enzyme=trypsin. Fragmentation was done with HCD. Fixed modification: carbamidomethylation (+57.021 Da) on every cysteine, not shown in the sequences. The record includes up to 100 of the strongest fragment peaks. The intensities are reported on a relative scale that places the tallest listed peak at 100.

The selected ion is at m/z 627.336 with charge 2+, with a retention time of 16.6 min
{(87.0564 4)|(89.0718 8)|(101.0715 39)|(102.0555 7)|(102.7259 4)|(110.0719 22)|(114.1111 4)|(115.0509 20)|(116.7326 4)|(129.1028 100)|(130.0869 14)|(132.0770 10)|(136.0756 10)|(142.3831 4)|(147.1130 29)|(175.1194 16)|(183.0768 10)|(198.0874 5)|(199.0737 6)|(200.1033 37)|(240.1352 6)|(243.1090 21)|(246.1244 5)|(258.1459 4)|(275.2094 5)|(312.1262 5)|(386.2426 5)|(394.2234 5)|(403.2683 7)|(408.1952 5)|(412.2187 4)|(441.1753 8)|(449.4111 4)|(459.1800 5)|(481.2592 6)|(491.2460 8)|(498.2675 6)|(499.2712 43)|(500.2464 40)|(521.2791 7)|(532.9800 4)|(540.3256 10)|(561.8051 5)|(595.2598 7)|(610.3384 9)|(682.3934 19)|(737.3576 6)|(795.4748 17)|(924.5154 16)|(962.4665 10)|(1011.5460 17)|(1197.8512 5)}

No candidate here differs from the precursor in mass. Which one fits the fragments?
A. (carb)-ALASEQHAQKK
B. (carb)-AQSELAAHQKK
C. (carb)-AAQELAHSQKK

Choice B, (carb)-AQSELAAHQKK. The counts of b and y ions that match are 4 for A, 11 for B and 4 for C.

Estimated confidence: almost certain
Interpreted peaks: 87.0564 is a1, 101.0715 is immonium Q, 102.0555 is immonium E, 110.0719 is immonium H, 115.0509 is b1, 129.1028 is y1-H2O, 130.0869 is y1-NH3, 147.1130 is y1, 243.1090 is b2, 275.2094 is y2, 312.1262 is b3-H2O, 386.2426 is y3-NH3, 403.2683 is y3, 441.1753 is b4-H2O, 459.1800 is b4, 540.3256 is y4, 561.8051 is y10-NH3++, 682.3934 is y6, 795.4748 is y7, 924.5154 is y8, 1011.5460 is y9